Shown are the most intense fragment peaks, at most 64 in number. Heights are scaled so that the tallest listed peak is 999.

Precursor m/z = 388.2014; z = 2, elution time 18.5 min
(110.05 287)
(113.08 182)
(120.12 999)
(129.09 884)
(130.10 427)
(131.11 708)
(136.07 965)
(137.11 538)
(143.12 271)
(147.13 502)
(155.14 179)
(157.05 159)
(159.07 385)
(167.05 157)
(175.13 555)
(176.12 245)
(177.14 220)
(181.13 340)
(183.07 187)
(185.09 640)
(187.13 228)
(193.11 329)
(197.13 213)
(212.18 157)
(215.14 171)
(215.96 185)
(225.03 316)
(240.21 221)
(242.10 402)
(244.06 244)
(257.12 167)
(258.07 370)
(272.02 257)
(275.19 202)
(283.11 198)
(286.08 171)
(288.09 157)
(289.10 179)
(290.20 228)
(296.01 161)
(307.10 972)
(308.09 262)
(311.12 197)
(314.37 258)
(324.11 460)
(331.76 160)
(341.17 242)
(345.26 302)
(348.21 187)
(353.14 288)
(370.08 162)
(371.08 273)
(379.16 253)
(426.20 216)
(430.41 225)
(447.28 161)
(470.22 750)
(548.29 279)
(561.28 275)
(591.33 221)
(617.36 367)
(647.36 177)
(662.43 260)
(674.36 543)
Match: LAGEYGR(+10)
Reliability: 0.98
Elemental formula: C27[13C]6H52N6[15N]4O11
Calculated monoisotopic mass: 774.3900 Da
Cleavages seen: 2 of 6
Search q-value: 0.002
Species: Homo sapiens
Precursor neutral mass: 774.388 Da
Peak annotations: 136.07 = Y immonium, 157.05 = a2, 167.05 = b2-18 or y1-18, 185.09 = y1 or b2, 242.10 = y2 or b3, 331.76 = y6(2+), 353.14 = b4-18, 371.08 = b4, 379.16 = parent-18(2+), 591.33 = y5 or b6, 662.43 = y6

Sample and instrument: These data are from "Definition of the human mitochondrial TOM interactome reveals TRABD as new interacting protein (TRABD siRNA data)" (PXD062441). Species sampled: Homo sapiens. Sample conditions: strain: HEK293 Flp-In T-REx; material: whole cell lysate; medium: SILAC DMEM high glucose with 10% dialyzed FBS; time: 72 h after siRNA transfection; silac mix: TRABD siRNA versus non-targeting siRNA. Proteins were proteolysed with trypsin. Instrument and fragmentation method: Orbitrap Ascend, HCD. Expect fragment mass errors of up to 0.5 m/z.